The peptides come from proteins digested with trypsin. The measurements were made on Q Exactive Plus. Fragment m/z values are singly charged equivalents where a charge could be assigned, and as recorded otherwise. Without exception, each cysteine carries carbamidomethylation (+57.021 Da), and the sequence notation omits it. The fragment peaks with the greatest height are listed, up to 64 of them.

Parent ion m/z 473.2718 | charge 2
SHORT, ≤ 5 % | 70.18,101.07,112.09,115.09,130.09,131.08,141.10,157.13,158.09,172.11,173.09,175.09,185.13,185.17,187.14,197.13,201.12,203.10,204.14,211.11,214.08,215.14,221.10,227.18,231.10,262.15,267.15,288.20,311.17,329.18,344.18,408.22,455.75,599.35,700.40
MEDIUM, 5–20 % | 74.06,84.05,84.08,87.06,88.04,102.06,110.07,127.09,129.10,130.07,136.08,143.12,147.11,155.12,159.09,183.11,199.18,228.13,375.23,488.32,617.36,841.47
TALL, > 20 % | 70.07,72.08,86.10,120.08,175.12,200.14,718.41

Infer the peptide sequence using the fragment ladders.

Neutral mass 944.529 Da (precursor m/z 473.2718, 2+).

The y ions, taken from the C-terminus, build up from water plus a proton (19.018):
y1 175.12: +156.10 = R
y2 262.15: +87.03 = S
y3 375.23: +113.08 = L/I
y4 488.32: +113.09 = L/I
y5 617.36: +129.04 = E
y6 718.41: +101.05 = T
The last y ion falls 227.13 short of MH+, which corresponds to a mass that would fit A + R, or L/I + N, or Q + V

From a start of one proton (1.007), the b ions read from the N-terminal end:
b2 228.13: +227.12 = a mass that would fit A + R, or L/I + N, or Q + V
b3 329.18: +101.05 = T

So far the sequence reads [gap 227.12]TELLSR, with masses in place of the unread parts. Read L as L or I.

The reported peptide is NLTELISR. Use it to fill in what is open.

NL accounts for the 227.12 gap (calc. 227.127).
The peptide's calculated mass is 944.529 Da.

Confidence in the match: 99%
Identified fragments: imm. T 74.06, imm. E-18 84.05, imm. L/I 86.10, a1 87.06, imm. E 102.06, imm. R-17 112.09, y1-17 158.09, y1 175.12, int(IS-18) 183.11, int(LT-28) 187.14, int(LT-18) 197.13, int(LI-28) 199.18, a2 200.14, int(IS) 201.12, int(TE-28) 203.10, b2-17 211.11, int(LT) 215.14, int(LI) 227.18, b2 228.13, int(TE) 231.10, y2 262.15, b3-18 311.17, b3 329.18, int(LTE) 344.18, y3 375.23, y4 488.32, y5-18 599.35, y5 617.36, y6-18 700.40, y6 718.41